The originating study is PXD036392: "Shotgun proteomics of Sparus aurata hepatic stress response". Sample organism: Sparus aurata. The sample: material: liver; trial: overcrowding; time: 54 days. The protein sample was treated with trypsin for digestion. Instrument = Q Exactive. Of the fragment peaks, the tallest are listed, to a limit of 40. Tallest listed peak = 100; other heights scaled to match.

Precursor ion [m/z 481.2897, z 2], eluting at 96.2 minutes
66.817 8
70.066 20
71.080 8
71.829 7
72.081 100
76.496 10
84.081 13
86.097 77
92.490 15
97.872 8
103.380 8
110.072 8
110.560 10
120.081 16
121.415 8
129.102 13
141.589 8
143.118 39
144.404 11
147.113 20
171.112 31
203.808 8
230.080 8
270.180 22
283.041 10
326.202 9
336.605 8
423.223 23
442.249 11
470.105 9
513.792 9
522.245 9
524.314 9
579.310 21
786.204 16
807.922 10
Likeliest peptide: GLVLGVFEK
Reliability: 0.98
Elemental formula: C46H76N10O12; Theoretical neutral mass: 960.5644 Da; Share of listed intensity explained: 61%; Bond coverage: 5 of 8; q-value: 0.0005; Neutral mass: 960.565 Da; Stretches of unproven order: G1-L2, G5-V6, F7-E8
Peaks accounted for: immonium V (72.081); immonium L/I (86.097); a2 (143.118); b2 (171.112); y3 (423.223); b3 (270.180); y5 (579.310); y1 (147.113); immonium F (120.081); y1-H2O (129.102); immonium K-NH3 (84.081)